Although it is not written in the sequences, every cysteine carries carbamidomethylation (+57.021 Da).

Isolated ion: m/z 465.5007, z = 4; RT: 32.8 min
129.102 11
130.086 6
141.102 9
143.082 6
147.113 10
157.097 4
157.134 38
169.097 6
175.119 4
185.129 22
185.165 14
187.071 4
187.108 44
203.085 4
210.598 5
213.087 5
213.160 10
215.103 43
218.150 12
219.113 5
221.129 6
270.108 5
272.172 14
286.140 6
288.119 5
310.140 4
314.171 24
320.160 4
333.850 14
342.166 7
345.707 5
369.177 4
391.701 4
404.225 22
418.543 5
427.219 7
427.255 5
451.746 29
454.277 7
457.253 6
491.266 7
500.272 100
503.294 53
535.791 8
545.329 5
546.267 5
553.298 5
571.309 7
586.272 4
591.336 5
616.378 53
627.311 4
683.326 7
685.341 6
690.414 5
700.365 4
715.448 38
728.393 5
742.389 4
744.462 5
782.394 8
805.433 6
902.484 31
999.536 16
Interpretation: ALVGETFAAPPDVHHVAK
Match confidence: 99%
Formula: C85H131N23O24; Theoretical neutral mass: 1857.9737 Da; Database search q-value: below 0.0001; Protein's organism: Cupriavidus necator; Order not fixed by the main ion series: A1-L2, V3-T6, F7-A8, H15-V16
Fragment matches:
  129.102 y(1)-H2O
  130.086 y(1)-NH3
  141.102 int. AP-CO
  143.082 int. AA
  147.113 y(1)
  157.097 int. VG
  157.134 a(2)
  169.097 int. AP
  185.129 b(2)
  185.165 int. LV-CO
  187.071 int. GE
  187.108 int. DV-CO
  213.087 int. PD
  213.160 int. LV
  215.103 int. DV
  218.150 y(2)
  219.113 int. FA
  270.108 int. GET-H2O
  286.140 int. VGE
  288.119 int. GET
  310.140 int. PPD
  320.160 int. TFA
  333.850 y(9)(3+)
  345.707 y(6)(2+)
  451.746 y(8)(2+)
  454.277 y(4)
  491.266 y(9)-H2O(2+)
  500.272 y(9)(2+)
  535.791 y(10)(2+)
  546.267 int. PPDVH
  553.298 b(6)-H2O
  571.309 b(6)
  586.272 int. PDVHH
  591.336 y(5)
  683.326 int. PPDVHH
  685.341 int. PDVHHV
  700.365 b(7)-H2O
  805.433 y(7)
  902.484 y(8)
  999.536 y(9)

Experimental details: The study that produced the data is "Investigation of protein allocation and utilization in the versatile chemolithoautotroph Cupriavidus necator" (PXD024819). The biological source of the sample is Cupriavidus necator H16. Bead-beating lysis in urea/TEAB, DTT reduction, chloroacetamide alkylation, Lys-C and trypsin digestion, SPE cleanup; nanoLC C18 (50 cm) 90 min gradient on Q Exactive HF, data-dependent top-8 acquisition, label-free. Sample conditions: strain: H16 (DSM 428); genome: GCA_000009285.2; material: whole cells; setting: chemostat steady state; medium: minimal medium, ammonium limitation (fructose carbon source); dilution rate: 0.20 per hour. Enzyme: trypsin. Fragmentation was carried out by HCD, with Q Exactive HF as the instrument.